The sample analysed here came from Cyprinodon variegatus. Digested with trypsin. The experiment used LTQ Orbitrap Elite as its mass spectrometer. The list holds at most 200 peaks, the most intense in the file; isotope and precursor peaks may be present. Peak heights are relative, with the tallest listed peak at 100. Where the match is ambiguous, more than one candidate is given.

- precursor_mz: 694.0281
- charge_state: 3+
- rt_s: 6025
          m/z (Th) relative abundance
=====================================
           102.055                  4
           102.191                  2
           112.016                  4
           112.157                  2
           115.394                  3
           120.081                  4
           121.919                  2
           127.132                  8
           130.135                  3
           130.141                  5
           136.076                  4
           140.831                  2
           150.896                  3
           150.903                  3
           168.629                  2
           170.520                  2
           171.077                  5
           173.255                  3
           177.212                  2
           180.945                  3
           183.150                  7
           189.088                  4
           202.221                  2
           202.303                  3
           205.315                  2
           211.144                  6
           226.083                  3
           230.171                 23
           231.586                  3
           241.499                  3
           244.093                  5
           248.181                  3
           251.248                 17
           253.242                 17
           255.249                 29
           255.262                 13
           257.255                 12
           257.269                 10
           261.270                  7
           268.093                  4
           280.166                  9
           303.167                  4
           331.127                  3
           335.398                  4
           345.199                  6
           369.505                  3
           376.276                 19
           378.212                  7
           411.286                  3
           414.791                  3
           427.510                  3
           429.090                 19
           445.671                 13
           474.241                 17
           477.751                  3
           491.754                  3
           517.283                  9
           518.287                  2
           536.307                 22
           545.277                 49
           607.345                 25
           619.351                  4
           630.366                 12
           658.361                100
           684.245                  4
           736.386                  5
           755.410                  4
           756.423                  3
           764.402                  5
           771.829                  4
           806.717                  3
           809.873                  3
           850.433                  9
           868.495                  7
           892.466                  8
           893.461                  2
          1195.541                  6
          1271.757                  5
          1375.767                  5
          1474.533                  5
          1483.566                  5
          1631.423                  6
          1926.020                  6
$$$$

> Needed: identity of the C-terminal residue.
Lysine (K).

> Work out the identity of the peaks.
[(102.055, "immonium E"), (127.132, "reporter ion"), (130.135, "reporter ion"), (130.141, "reporter ion"), (171.077, "internal-ST-18"), (183.150, "internal-LP-28"), (189.088, "internal-ST"), (211.144, "internal-LP"), (226.083, "internal-NE-18"), (230.171, "intact tag"), (244.093, "internal-NE"), (331.127, "internal-SNE"), (345.199, "b1"), (376.276, "y1"), (474.241, "b2"), (517.283, "a3"), (518.287, "a3 M+1"), (536.307, "y2"), (545.277, "b3"), (607.345, "y3"), (630.366, "a4"), (658.361, "b4"), (736.386, "y4"), (755.410, "b5"), (850.433, "y5"), (868.495, "b6"), (1195.541, "y9-17")]

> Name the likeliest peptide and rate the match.
(+229.16)-DEALPLSTSSNEAC(+57.02)K(+229.16)
Probability correct: 99%
Other possibilities: none in contention

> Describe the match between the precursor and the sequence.
Using the theoretical m/z of 694.0259, one obtains an error of +3.1 ppm.